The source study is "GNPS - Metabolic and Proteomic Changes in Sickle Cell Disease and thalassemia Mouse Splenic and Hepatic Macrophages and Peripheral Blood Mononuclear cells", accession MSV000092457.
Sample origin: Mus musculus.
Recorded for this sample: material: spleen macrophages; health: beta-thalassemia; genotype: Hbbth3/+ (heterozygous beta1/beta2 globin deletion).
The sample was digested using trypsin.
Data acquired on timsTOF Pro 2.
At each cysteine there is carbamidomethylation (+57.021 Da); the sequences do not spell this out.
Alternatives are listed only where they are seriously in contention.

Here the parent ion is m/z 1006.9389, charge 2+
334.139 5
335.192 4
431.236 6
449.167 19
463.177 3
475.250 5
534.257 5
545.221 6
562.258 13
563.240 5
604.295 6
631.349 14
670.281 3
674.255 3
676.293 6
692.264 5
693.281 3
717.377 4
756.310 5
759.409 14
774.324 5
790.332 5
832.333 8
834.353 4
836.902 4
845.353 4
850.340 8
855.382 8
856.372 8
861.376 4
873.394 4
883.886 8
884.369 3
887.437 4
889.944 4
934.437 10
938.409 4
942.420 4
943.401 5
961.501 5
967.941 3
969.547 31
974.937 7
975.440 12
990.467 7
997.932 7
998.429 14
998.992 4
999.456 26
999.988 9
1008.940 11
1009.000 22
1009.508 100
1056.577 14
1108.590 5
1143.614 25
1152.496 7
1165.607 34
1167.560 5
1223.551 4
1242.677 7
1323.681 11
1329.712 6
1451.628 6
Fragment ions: 475.250 -> y_4; 604.295 -> y_5 +E; 717.377 -> y_6 +L; 934.437 -> y_8 +GC; 1152.496 -> y_9 +W[+31.9898]; 1223.551 -> y_10 +A; 1451.628 -> y_12 +NN; 883.886 -> y_15²⁺ +SDI; 334.139 -> b_3 +M[+15.9949]VS; 449.167 -> b_4 +D; 562.258 -> b_5 +I; 676.293 -> b_6 +N; 790.332 -> b_7 +N; 861.376 -> b_8 +A; 534.257 -> a_5; 974.937 -> p-CH4SO²⁺; 997.932 -> p-H2O²⁺; 998.429 -> p-NH3²⁺; 975.440 -> p-CH4SO²⁺ 13C
Top candidate: M[+15.9949]VSDINNAW[+31.9898]GCLEQAEK
Estimated probability: 90%
PTMs: oxidation on M1 and dioxidation on W9
Theoretical neutral mass: 2011.8615 Da
Precursor error: +0.8 ppm
Intensity explained: 24%
Backbone bonds with an ion: 11 of 16
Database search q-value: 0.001
Taxon: Mus musculus